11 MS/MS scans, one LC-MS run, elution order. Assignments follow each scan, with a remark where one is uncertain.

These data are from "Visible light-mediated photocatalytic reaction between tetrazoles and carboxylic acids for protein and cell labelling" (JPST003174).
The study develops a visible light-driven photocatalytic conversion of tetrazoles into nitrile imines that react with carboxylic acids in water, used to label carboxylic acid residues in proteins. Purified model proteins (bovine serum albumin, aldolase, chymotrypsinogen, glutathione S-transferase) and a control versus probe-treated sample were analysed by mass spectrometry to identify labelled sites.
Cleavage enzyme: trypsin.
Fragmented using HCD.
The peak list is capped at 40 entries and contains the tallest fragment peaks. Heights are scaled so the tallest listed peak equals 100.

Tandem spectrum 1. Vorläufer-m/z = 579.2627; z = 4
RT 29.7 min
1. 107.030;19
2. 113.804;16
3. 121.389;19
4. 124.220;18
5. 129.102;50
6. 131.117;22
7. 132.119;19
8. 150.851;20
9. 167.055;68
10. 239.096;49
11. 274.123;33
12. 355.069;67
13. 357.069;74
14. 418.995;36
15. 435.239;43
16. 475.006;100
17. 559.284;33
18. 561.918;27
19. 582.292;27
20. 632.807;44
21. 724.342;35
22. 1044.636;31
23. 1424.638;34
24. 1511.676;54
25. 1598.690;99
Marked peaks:
y3: 435.239
y11^2: 559.284
y12^2: 632.807
y13: 1424.638
y14: 1511.676
y15: 1598.690
b2: 274.123
y1-18: 129.102
Putative IDs:
1) IC(+57.02)AGASGVSSC(+57.02)M(+15.99)GDSGGPLVC(+57.02)KK, 0.85
Mods: carbamidomethylation on C2, carbamidomethylation on C11, oxidation on M12 and carbamidomethylation on C21

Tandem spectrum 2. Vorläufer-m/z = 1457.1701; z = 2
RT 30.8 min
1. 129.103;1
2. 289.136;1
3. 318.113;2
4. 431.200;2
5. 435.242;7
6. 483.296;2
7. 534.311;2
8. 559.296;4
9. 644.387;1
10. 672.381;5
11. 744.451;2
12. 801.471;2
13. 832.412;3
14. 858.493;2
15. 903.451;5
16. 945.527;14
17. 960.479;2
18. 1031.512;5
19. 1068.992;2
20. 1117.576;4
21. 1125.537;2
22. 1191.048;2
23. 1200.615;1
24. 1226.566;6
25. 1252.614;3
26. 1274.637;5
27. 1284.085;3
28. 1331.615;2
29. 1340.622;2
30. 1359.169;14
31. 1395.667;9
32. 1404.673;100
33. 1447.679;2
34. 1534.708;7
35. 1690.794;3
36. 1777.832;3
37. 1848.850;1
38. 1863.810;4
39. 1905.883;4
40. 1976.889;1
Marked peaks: nothing assigned
Putative IDs: no confident match

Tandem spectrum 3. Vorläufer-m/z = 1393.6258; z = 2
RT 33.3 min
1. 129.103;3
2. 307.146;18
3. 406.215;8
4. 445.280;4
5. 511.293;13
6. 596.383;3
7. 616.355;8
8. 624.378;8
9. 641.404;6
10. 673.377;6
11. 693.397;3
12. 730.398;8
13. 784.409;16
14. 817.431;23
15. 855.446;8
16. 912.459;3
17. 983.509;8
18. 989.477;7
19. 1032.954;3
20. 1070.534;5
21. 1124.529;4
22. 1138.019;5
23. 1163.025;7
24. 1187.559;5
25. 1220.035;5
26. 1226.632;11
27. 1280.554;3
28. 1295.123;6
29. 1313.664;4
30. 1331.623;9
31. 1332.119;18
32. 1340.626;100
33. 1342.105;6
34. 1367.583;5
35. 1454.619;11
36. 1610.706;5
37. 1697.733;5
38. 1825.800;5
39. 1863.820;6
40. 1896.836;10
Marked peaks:
y2: 307.146
y3: 406.215
y5: 616.355
y6: 673.377
y7: 730.398
y8: 817.431
y10: 989.477
y25^2: 1342.105
y1-18: 129.103
Putative IDs:
1) TM(+15.99)LC(+57.02)AGDARGQKDSC(+57.02)QGDSGGPLVC(+57.02)K picked at isotope +2, 0.90
Mods: oxidation on M2, carbamidomethylation on C4, carbamidomethylation on C15 and carbamidomethylation on C25 | Organism: Bos taurus

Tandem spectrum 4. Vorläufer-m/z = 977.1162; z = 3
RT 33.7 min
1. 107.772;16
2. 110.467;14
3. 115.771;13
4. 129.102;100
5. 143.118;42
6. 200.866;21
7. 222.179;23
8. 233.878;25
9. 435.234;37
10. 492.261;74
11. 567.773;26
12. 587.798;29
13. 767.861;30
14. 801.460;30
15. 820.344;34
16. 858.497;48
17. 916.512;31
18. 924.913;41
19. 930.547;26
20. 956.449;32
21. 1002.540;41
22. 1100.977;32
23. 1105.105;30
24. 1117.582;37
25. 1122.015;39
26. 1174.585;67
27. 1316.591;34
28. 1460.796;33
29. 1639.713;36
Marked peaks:
y3: 492.261
y6: 801.460
y7: 858.497
y9: 1002.540
y10: 1117.582
y11: 1174.585
y11^2: 587.798
y15: 1639.713
b11^2: 567.773
y1-18: 129.102
Putative IDs:
1) IKDAM(+15.99)IC(+57.02)AGASGVSSC(+57.02)MGDSGGPLVC(+57.02)K(+57.02)K, 0.35

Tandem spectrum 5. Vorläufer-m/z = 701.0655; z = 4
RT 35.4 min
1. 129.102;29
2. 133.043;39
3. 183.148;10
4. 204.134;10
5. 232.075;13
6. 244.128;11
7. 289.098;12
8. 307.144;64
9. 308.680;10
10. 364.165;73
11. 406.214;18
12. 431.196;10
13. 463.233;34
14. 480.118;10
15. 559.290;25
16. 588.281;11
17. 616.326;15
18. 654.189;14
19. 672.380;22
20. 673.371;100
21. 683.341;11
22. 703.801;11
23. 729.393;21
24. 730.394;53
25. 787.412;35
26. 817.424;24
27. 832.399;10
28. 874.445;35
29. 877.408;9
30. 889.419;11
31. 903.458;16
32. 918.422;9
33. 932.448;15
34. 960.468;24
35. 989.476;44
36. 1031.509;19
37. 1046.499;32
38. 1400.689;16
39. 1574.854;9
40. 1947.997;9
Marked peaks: nothing assigned
Putative IDs: unknown

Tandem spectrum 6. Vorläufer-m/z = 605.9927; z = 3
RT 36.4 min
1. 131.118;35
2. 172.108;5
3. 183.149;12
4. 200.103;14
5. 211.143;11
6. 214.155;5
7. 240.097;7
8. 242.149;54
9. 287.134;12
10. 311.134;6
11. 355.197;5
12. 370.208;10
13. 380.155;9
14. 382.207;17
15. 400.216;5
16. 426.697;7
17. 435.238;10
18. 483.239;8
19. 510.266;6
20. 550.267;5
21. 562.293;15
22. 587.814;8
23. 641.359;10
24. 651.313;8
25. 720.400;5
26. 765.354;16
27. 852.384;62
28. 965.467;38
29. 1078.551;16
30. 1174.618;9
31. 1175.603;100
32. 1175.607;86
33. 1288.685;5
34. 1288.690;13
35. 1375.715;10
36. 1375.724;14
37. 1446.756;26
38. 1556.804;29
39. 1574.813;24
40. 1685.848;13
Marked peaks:
y3: 435.238
y4: 550.267
y5: 651.313
y6: 765.354
y7: 852.384
y7^2: 426.697
y8: 965.467
y8^2: 483.239
y9: 1078.551
y10: 1175.607
y11: 1288.690
y12: 1375.724
y13: 1446.756
y14: 1574.813
b2: 242.149
b3: 370.208
b6: 641.359
y14-18: 1556.804
y15-17: 1685.848
b5-18: 510.266
b7-18: 720.400
a2: 214.155
int QA-28: 172.108
int LP-28: 183.149
int QA: 200.103
int LP: 211.143
int QAS: 287.134
int QASL: 400.216
Putative IDs:
1) LQQASLPLLSNTN(+0.98)C(+57.02)KK, 0.98
Mods: deamidation on N13 and carbamidomethylation on C14

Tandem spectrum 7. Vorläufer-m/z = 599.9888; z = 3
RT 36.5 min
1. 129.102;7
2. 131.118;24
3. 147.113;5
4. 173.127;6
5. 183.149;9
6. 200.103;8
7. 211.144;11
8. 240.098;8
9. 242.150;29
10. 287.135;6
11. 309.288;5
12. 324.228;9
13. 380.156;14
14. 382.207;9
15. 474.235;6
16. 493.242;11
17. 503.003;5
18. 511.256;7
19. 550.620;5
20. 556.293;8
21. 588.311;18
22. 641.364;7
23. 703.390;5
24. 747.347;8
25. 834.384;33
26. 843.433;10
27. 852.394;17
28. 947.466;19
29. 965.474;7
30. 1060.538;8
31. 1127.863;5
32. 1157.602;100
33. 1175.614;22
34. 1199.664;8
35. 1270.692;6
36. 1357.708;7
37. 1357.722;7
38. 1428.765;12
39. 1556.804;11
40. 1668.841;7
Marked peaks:
y1: 147.113
y6: 747.347
y7: 834.384
y8: 947.466
y8^2: 474.235
y9: 1060.538
y10: 1157.602
y11: 1270.692
y12: 1357.708
y13: 1428.765
y14: 1556.804
b2: 242.150
b6: 641.364
y1-18: 129.102
b5-17: 511.256
int LP-28: 183.149
int QA: 200.103
int LP: 211.144
int QAS: 287.135
int LPL: 324.228
Putative IDs:
1) LQQASLPLLSN(-17.03)TNC(+57.02)KK, 0.35
2) LQQASLPLLSNTN(-17.03)C(+57.02)KK, 0.35
The doubt is over which residue is modified.

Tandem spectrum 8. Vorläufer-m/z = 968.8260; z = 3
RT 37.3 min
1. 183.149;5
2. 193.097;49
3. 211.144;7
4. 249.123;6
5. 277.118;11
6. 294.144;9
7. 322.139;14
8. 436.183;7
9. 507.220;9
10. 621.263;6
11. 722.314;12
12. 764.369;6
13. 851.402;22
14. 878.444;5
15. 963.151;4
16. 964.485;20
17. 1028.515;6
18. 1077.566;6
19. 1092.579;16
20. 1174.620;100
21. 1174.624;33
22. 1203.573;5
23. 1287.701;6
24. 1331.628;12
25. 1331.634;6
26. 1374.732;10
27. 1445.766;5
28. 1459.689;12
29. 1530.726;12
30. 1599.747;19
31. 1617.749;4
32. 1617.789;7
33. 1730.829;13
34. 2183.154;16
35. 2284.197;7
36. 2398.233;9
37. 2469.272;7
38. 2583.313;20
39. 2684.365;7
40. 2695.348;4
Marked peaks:
y6: 764.369
y7: 851.402
y8: 964.485
y9: 1077.566
y10: 1174.624
y11: 1287.701
y12: 1374.732
y13: 1445.766
y19: 2183.154
y20: 2284.197
y21: 2398.233
y22: 2469.272
y23: 2583.313
y24: 2684.365
b2: 322.139
b3: 436.183
b4: 507.220
b5: 621.263
b6: 722.314
b10: 1203.573
b11: 1331.634
b12: 1459.689
b13: 1530.726
b14: 1617.749
b15: 1730.829
b14-18: 1599.747
a1: 193.097
a2: 294.144
precursor-17^3: 963.151
int LP-28: 183.149
int LP: 211.144
Putative IDs:
1) (+57.02)-YTNANTPDRLQQASLPLLSNTNC(+57.02)KK, 0.90
Mods: carbamidomethylation on the N-terminus and carbamidomethylation on C23

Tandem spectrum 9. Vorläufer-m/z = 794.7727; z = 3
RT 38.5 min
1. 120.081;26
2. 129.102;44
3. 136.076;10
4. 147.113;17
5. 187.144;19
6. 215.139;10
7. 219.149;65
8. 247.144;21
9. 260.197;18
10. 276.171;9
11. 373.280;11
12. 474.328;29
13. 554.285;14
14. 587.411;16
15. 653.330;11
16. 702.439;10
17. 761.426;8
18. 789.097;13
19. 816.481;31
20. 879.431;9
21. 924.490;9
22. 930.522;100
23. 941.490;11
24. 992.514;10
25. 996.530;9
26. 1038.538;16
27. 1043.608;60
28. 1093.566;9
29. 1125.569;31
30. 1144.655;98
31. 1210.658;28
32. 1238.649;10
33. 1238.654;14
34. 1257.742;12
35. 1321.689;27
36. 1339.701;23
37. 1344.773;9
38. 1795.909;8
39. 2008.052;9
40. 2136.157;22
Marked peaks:
y1: 147.113
y2: 260.197
y3: 373.280
y3^2: 187.144
y4: 474.328
y5: 587.411
y6: 702.439
y7: 816.481
y8: 930.522
y9: 1043.608
y10: 1144.655
y11: 1257.742
y12: 1344.773
y17: 2008.052
y18: 2136.157
b2: 247.144
b6: 761.426
b7: 924.490
b8: 1038.538
b9: 1125.569
b10: 1238.654
b11: 1339.701
b15: 1795.909
y1-18: 129.102
b9-18^2: 554.285
b11-18: 1321.689
a2: 219.149
a10: 1210.658
precursor-17^3: 789.097
int LT: 215.139
int FK: 276.171
immonium F: 120.081
immonium Y: 136.076
Putative IDs:
1) VFKNSK(+57.02)YNSLTINNDITLLK, 0.40
2) VFK(+57.02)NSKYNSLTINNDITLLK, 0.25
The doubt is over which residue is modified.

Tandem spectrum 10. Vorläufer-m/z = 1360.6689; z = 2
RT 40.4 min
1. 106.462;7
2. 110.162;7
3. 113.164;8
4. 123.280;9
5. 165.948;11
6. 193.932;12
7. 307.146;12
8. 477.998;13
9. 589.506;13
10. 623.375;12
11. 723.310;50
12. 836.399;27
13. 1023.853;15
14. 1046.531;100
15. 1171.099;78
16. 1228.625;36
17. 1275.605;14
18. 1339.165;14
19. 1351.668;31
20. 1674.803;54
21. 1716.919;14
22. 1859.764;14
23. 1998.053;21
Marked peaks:
y2: 307.146
y6: 723.310
y7: 836.399
y9: 1046.531
y21^2: 1171.099
y22^2: 1228.625
b11: 1275.605
b15: 1674.803
b18: 1998.053
precursor-18^2: 1351.668
Putative IDs:
1) YTN(+0.98)ANTPDRLQQASLPLLSNTNC(+57.02)K, 0.65
2) YTNAN(+0.98)TPDRLQQASLPLLSNTNC(+57.02)K, 0.15
3) YTNANTPDRLQ(+0.98)QASLPLLSNTNC(+57.02)K, 0.10
The doubt is over which residue is modified.

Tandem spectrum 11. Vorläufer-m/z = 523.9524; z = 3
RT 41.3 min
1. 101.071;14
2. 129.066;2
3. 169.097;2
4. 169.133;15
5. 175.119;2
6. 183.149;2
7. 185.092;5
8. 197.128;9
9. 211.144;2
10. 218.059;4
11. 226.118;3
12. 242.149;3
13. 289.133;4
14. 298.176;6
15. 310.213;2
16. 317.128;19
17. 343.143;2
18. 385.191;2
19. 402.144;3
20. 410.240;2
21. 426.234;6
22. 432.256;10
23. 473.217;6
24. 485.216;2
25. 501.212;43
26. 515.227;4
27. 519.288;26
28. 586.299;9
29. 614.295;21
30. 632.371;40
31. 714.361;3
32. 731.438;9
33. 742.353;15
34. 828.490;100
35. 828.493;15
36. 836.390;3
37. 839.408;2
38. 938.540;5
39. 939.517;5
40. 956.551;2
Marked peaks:
y1: 175.119
y4: 432.256
y5: 519.288
y6: 632.371
y7: 731.438
y8: 828.493
y9: 956.551
b2: 218.059
b3: 317.128
b5: 501.212
b6: 614.295
b7: 742.353
b8: 839.408
y9-18: 938.540
y9-17: 939.517
a3: 289.133
a5: 473.217
a6: 586.299
a7: 714.361
int PV-28: 169.133
int P(+15.99)A: 185.092
int PV: 197.128
int QP: 226.118
int IQ: 242.149
int P(+15.99)AI: 298.176
int PVL: 310.213
int AIQP: 410.240
int P(+15.99)AIQ: 426.234
immonium Q: 101.071
Putative IDs:
1) C(+57.02)GVP(+15.99)AIQPVLSGLSR, 0.70